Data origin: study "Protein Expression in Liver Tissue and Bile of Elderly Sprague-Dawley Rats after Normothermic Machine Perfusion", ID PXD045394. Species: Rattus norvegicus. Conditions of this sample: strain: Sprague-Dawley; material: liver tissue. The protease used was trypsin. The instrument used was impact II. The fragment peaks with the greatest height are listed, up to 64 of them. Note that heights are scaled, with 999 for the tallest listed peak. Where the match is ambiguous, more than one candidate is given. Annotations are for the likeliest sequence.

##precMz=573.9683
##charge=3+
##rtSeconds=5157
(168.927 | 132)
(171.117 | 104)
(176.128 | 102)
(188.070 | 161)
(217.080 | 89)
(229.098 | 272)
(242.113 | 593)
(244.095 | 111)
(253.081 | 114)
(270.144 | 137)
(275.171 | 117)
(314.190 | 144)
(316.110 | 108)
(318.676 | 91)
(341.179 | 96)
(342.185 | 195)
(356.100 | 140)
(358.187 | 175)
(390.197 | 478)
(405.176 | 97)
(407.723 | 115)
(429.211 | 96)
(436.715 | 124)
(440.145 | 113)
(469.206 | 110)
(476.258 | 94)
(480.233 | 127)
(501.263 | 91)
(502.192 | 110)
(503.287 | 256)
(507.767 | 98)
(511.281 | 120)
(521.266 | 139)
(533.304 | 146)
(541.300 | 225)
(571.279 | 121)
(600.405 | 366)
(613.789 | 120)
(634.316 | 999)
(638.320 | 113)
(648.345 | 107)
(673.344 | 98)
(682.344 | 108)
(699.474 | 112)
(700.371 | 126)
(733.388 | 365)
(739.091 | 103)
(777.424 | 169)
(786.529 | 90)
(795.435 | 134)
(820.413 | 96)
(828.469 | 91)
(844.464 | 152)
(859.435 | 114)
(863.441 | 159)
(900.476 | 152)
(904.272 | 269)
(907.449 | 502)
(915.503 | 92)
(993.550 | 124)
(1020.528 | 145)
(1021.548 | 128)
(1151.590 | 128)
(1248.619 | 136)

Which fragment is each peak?
y5 634.316
b3-H2O 242.113
y8 907.449
y3 390.197
y6 733.388
int. PM 229.098
y4 503.287
int. LPM 342.185
y6-H2O++ 358.187
b9 900.476
y9 1020.528
y11 1248.619
b8-H2O 795.435
y10 1151.590
b7 700.371
y2 275.171
b7-H2O 682.344
int. SSVM 405.176
b4-H2O 341.179
int. PMLS 429.211
y7 820.413

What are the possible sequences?
#1 GTTVLPMLSSVMLDQK: 99%

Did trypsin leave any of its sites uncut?
Missed cleavages: none.

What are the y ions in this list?
y2, y3, y4, y5, y6, y7, y8, y9, y10 and y11.

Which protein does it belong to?
Cytochrome P450 2C23 (Cyp2c23, P24470), residues 388 to 403 (other genes whose proteins hold it: 1).

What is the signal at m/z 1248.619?
m/z 1248.619 corresponds to y11, i.e. the last 11 residues (PMLSSVMLDQK), charge 1+.